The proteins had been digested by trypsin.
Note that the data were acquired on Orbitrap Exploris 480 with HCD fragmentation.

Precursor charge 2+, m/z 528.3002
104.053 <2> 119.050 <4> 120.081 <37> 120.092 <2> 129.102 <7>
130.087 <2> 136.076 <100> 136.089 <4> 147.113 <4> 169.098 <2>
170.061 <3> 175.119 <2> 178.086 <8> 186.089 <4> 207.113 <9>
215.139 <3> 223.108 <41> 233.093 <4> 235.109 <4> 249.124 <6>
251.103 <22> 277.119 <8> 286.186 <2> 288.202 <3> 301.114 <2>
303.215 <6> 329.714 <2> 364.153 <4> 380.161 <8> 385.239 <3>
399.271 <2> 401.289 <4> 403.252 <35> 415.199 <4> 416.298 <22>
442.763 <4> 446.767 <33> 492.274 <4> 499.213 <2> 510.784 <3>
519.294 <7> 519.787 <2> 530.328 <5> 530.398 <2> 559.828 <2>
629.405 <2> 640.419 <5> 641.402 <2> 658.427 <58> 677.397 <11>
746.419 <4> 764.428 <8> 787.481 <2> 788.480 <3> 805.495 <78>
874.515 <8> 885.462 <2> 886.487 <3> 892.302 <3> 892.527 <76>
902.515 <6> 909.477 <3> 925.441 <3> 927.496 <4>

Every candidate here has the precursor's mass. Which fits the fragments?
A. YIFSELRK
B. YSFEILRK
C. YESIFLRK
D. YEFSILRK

Result: B, YSFEILRK. Totals of matched b and y ions: 6 for A, 11 for B, 6 for C and 6 for D.

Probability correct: 99%
Explained peaks: 147.113 = y1, 303.215 = y2, 416.298 = y3, 658.427 = y5, 329.714 = y5 2+, 805.495 = y6, 403.252 = y6 2+, 892.527 = y7, 446.767 = y7 2+, 251.103 = b2, 909.477 = b7, 129.102 = y1-H2O, 130.087 = y1-NH3, 286.186 = y2-NH3, 399.271 = y3-NH3, 640.419 = y5-H2O, 641.402 = y5-NH3, 787.481 = y6-H2O, 874.515 = y7-H2O, 233.093 = b2-H2O, 380.161 = b3-H2O, 223.108 = a2, 519.294 = parent-H2O 2+, 519.787 = parent-NH3 2+, 207.113 = int(SF-CO), 235.109 = int(SF), 249.124 = int(FE-CO), 277.119 = int(FE), 364.153 = int(SFE), 120.081 = imm(F), 136.076 = imm(Y)